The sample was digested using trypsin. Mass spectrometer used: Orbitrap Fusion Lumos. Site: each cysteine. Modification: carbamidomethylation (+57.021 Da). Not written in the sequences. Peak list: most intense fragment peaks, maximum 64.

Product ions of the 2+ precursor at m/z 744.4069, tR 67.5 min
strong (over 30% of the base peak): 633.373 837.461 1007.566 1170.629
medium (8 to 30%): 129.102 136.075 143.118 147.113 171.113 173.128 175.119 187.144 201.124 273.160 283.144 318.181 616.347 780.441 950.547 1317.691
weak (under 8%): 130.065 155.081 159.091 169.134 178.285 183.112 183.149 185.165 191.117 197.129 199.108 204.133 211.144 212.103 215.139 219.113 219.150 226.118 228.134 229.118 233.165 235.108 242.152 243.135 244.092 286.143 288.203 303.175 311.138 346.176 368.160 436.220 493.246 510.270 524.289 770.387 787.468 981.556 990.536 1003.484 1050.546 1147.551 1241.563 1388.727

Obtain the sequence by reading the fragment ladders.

For the precursor at m/z 744.4069 in charge state 2+, the neutral mass is 1486.799 Da.

y ladder (C-terminus first), start = water + proton (19.018):
y1 175.119: +156.101 = R
y2 288.203: +113.084 = L/I
y(n) 633.373: +345.170 = an unresolved gap
y(n) 780.441: +147.068 = F
y(n) 837.461: +57.020 = G
y(n) 950.547: +113.086 = L/I
y(n) 1007.566: +57.019 = G
y(n) 1170.629: +163.063 = Y
y(n) 1317.691: +147.062 = F
y(n) 1388.727: +71.036 = A
Interval from the last y ion to the full peptide (MH+): 99.08 = V

b series, N-terminal residue first, counted from a proton (1.007):
b2 171.113: +170.106 = a gap, perhaps A + V, or G + L/I
b3 318.181: +147.068 = F

Combined: VAFYGLGF[gap 345.170]LR. These steps give only the mass of each gap. I and L are not distinguished.

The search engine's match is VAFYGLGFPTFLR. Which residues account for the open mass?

345.170 Da is PTF, whose residues add up to 345.169.
Its calculated mass is 1486.797 Da, and the precursor gives 1486.799.

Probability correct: 99%
Fragment assignments:
- 175.119: y1
- 288.203: y2
- 633.373: y5
- 780.441: y6
- 837.461: y7
- 950.547: y8
- 1007.566: y9
- 1170.629: y10
- 1317.691: y11
- 1388.727: y12
- 171.113: b2
- 318.181: b3
- 616.347: y5-NH3
- 990.536: y9-NH3
- 143.118: a2
- 191.117: int AF-CO
- 199.108: int PT
- 219.113: int AF
- 228.134: int GLG
- 283.144: int FY-CO
- 311.138: int FY
- 346.176: int FPT
- 368.160: int FYG
- 493.246: int FPTF
- 136.075: imm. Y